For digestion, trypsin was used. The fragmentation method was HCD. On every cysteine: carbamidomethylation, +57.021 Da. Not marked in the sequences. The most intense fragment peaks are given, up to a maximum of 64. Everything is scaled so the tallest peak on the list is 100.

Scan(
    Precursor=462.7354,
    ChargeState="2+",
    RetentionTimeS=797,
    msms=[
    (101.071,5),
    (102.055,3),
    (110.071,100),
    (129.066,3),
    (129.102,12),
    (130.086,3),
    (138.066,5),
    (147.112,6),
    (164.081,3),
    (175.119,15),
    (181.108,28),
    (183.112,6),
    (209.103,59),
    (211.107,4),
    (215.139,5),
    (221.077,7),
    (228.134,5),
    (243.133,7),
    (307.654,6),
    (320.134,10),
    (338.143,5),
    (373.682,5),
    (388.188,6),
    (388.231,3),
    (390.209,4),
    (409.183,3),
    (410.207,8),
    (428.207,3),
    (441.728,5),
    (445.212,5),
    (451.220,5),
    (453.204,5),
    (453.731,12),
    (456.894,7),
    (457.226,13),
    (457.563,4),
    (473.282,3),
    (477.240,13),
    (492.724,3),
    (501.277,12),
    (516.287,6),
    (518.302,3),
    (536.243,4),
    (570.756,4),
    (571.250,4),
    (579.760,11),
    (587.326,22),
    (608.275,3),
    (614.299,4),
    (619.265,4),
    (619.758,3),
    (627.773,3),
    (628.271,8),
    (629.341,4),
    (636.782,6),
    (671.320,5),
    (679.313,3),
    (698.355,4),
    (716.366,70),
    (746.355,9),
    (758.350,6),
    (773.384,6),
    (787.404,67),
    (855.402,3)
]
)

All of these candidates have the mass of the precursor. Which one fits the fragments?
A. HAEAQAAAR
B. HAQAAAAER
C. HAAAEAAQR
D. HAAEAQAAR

Option A: HAEAQAAAR.

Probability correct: 0.99
What each peak is: Q immonium (101.071), E immonium (102.055), H immonium (110.071), y1 (175.119), a2 (181.108), b2 (209.103), b3-H2O (320.134), b3 (338.143), y4 (388.231), b4 (409.183), parent-H2O++ (453.731), y5 (516.287), y6 (587.326), b6 (608.275), b7 (679.313), y7-H2O (698.355), y7 (716.366), y8 (787.404)